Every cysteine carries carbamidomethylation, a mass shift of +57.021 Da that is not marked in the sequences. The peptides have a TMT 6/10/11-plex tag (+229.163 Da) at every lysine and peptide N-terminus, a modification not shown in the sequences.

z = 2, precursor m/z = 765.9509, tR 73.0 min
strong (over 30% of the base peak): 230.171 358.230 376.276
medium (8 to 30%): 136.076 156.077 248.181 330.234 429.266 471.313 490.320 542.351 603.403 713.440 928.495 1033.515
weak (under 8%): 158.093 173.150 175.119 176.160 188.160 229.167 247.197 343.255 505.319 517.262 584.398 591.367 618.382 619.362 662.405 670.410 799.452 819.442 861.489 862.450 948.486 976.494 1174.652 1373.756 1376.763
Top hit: QAIQEELNK - 0.99
PTMs: only the fixed ones | Elemental formula: C61[13C]8H117N15[15N]2O21 | From protein: Serine/threonine-protein kinase MRCK alpha (Cdc42bpa, Q3UU96) | Residues whose order the peaks leave open: none
Marked peaks:
376.276  y1
490.320  y2
603.403  y3
861.489  y5
358.230  b1
429.266  b2
542.351  b3
670.410  b4
799.452  b5
928.495  b6
330.234  a1
230.171  cleaved tag

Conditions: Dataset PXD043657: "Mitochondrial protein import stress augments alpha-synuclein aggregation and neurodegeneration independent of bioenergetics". The sample material stems from Mus musculus. Mouse model of Parkinson disease expressing A53T alpha-synuclein was compared with the same model carrying a mild mitochondrial protein import clogger (Ant1 mutant). Detergent-insoluble fractions of spinal cord were analysed by TMT proteomics to find co-aggregating mitochondrial proteins. Recorded for this sample: material: spinal cord, Triton X-100 insoluble fraction; extract: 0.5% Triton X-100 insoluble fraction. The proteins had been digested by trypsin. Mass spectrometer used: Orbitrap Fusion Lumos.